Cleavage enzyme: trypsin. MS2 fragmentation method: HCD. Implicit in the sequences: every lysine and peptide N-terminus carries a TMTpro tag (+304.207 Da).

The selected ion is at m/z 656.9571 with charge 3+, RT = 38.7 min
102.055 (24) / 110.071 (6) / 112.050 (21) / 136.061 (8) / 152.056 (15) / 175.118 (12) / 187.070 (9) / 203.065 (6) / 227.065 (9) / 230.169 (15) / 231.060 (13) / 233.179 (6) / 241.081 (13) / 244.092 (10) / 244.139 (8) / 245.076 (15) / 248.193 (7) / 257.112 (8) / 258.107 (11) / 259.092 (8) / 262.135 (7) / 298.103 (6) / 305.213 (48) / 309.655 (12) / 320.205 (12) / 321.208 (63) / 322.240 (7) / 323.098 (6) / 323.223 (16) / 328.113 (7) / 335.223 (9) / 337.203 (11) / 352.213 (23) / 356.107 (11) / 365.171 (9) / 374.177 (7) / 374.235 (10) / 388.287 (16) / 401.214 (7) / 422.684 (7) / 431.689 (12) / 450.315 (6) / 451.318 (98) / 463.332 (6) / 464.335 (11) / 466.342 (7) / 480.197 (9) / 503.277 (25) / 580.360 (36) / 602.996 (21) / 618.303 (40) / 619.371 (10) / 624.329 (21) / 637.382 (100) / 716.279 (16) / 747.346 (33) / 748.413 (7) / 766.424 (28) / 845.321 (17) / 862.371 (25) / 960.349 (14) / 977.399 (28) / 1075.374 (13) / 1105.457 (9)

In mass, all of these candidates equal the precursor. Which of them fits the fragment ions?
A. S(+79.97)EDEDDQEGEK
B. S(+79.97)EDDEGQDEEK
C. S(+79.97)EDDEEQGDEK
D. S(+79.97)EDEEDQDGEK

A, i.e. S(+79.97)EDEDDQEGEK.

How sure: 99%
Peak assignments: 451.32 y(1), 580.36 y(2), 637.38 y(3), 766.42 y(4), 716.28 b(3), 845.32 b(4), 960.35 b(5), 1075.37 b(6), 619.37 y(3)-H2O, 748.41 y(4)-H2O, 503.28 b(2)-H3PO4, 618.30 b(3)-H3PO4, 747.35 b(4)-H3PO4, 862.37 b(5)-H3PO4, 977.40 b(6)-H3PO4, 1105.46 b(7)-H3PO4, 187.07 int EG, 203.07 int DD-CO, 227.07 int ED-H2O, 231.06 int DD, 244.09 int DQ, 245.08 int ED, 258.11 int QE, 102.06 imm(E), 305.21 intact tag